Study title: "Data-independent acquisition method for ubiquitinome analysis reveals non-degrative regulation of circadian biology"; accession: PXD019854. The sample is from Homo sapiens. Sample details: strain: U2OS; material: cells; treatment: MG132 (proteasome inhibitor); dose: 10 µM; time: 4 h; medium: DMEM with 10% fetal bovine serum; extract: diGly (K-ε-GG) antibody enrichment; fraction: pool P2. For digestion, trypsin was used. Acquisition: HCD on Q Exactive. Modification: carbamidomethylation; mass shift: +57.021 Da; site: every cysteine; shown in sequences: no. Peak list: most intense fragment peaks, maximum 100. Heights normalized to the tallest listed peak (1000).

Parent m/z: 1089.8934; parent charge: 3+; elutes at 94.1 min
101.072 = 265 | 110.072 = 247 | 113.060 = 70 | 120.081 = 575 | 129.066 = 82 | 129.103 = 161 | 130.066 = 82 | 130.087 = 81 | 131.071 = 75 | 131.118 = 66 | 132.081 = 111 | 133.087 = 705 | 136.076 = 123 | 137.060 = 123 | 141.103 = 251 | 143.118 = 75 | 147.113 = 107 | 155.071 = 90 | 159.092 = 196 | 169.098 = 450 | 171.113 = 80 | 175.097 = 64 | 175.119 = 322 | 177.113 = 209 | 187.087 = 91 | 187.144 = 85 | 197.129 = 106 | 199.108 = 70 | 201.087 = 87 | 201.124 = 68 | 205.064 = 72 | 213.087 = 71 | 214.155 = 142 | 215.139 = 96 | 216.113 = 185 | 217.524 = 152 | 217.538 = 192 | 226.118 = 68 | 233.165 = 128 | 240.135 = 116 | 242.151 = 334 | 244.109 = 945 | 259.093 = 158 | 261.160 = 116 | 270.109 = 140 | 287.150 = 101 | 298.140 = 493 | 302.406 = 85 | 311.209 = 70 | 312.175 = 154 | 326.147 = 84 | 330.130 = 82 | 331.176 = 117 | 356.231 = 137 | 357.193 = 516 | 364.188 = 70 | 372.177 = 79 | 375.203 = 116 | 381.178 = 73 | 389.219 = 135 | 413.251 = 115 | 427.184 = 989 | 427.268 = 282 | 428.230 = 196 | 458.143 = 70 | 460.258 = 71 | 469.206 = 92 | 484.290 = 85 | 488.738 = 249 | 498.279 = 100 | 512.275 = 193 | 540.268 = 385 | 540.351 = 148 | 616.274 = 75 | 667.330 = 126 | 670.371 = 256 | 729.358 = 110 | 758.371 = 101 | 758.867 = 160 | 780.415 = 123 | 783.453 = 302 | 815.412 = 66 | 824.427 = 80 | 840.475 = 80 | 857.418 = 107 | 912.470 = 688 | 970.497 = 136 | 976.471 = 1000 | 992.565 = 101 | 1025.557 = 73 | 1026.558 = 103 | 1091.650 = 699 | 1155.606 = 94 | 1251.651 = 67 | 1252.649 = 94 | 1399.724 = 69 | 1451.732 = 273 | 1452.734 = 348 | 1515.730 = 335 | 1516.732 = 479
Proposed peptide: GWLAK[GG]LGPDGAAFLQIPAEEIPAYM[Oxidation]SVHR (90%)
Modified residues: a diglycine remnant of ubiquitin on K5 and oxidation on M25 | Explained intensity: 58% | Backbone bonds with an ion: 12 of 28 | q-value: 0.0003 | From protein: TRPM8 channel-associated factor 1 (TCAF1, Q9Y4C2) | Protein positions: 435-463 | Precursor neutral mass: 3266.658 Da | Residues the ladder does not order: G1-W2, P8-A12, F13-I16, P17-I21, P22-M25, S26-V27
Fragment annotation:
Imm-Q	101.072
Imm-H	110.072
Imm-F	120.081
Imm-Y	136.076
Imm-W	159.092
y1	175.119
a2	216.113
b2	244.109
internal-GPD	270.109
internal-PAE	298.140
y2	312.175
internal-AEE	330.130
b3	357.193
internal-EEI	372.177
internal-FLQ	389.219
internal-K[GG]LG	413.251
internal-PAEE	427.184
internal-LAK[GG]	427.268
b4	428.230
b8-H2O(2+)	460.258
internal-AK[GG]LG	484.290
y8(2+)	488.738
y4	498.279
internal-PAEEI	540.268
internal-LAK[GG]L	540.351
b5	670.371
y13(2+)	758.371
y13(2+)+i	758.867
b6	783.453
b7	840.475
y8-CH4SO	912.470
y8	976.471
y9-CH4SO	1025.557
b12	1251.651
b12+i	1252.649
y13-CH4SO	1451.732
y13-CH4SO+i	1452.734
y13	1515.730
y13+i	1516.732